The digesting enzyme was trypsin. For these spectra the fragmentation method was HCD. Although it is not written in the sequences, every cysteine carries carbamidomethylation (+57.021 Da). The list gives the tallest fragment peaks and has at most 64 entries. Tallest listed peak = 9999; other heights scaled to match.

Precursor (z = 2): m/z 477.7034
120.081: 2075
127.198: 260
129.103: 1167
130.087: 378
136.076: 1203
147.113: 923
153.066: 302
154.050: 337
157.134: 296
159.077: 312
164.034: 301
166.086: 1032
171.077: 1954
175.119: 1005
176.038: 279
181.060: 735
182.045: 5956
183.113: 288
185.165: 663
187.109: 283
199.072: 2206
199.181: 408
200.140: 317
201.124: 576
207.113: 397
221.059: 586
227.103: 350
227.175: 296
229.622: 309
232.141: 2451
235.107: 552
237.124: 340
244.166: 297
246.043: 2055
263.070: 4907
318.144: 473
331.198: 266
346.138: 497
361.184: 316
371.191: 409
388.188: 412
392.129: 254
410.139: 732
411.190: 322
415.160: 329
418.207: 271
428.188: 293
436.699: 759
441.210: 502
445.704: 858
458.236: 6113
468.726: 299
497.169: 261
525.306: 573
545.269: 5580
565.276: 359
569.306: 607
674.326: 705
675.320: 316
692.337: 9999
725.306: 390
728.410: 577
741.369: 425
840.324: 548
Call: DM[Oxidation]FSPEGR (confident, 99%)
Modifications: oxidation on M2 | Formula: C39H59N11O15S | Theoretical neutral mass: 953.3913 Da | Mass error: +1.0 ppm | Explained intensity: 58% | Cleavages seen: 6 of 7 | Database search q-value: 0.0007
Fragment matches:
| m/z | ion |
|---|---|
| 692.337 | y6 |
| 458.236 | y4 |
| 545.269 | y5 |
| 263.070 | b2 |
| 232.141 | y2 |
| 199.072 | b2-CH4SO |
| 120.081 | F immonium |
| 175.119 | y1 |
| 445.704 | precursor-CH4SO++ |
| 410.139 | b3 |
| 674.326 | y6-H2O |
| 235.107 | internal FS |
| 441.210 | y4-NH3 |
| 346.138 | b3-CH4SO |
| 207.113 | internal FS-CO |
| 227.103 | internal PE |
| 361.184 | y3 |
| 229.622 | y4++ |
| 497.169 | b4 |
| 392.129 | b3-H2O |